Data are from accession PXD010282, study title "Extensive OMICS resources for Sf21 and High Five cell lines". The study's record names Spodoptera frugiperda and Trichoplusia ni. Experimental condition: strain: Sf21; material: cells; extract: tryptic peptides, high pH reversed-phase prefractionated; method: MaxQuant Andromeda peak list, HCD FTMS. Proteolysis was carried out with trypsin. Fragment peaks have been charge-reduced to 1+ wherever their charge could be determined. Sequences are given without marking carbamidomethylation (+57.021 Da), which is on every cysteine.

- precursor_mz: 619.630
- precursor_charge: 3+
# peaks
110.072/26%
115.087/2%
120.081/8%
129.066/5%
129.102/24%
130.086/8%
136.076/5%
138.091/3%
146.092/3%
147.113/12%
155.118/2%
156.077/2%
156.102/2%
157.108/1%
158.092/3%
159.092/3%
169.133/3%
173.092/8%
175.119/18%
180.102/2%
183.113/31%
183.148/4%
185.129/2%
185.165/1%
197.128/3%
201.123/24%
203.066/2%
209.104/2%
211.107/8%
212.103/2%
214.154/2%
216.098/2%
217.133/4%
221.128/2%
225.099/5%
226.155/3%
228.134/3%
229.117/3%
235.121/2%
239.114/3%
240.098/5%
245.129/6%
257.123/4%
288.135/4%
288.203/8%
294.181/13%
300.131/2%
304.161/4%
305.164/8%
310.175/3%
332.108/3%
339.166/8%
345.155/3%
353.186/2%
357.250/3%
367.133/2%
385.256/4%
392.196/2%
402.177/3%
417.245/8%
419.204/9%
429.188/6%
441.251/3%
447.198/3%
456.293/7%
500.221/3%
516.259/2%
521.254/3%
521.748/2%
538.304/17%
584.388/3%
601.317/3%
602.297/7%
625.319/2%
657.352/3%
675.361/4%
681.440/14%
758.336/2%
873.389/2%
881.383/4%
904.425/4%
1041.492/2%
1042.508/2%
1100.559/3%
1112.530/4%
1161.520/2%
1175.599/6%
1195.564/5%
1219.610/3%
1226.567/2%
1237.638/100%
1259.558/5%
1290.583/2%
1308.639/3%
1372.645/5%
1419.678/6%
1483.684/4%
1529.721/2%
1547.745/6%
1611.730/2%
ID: EVQQIM[Oxidation]AHNDHPFFK
Reliability: 0.99
Modified residues: oxidation on M6
Intensity explained: 33%
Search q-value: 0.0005
Peak assignments: 147.113 [y1]; 294.181 [y2]; 441.251 [y3]; 221.128 [y3++]; 538.304 [y4]; 675.361 [y5]; 904.425 [y7]; 1041.492 [y8]; 521.254 [y8++]; 1112.530 [y9]; 1259.558 [y10]; 1372.645 [y11]; 229.117 [b2]; 129.102 [y1-H2O]; 130.086 [y1-NH3]; 1195.564 [y10-CH4SO]; 1483.684 [y12-NH3]; 1611.730 [y13-NH3]; 211.107 [b2-H2O]; 339.166 [b3-H2O]; 201.123 [a2]; 367.133 [int(HND)]; 392.196 [int(PFF)]; 110.072 [imm. H]; 120.081 [imm. F]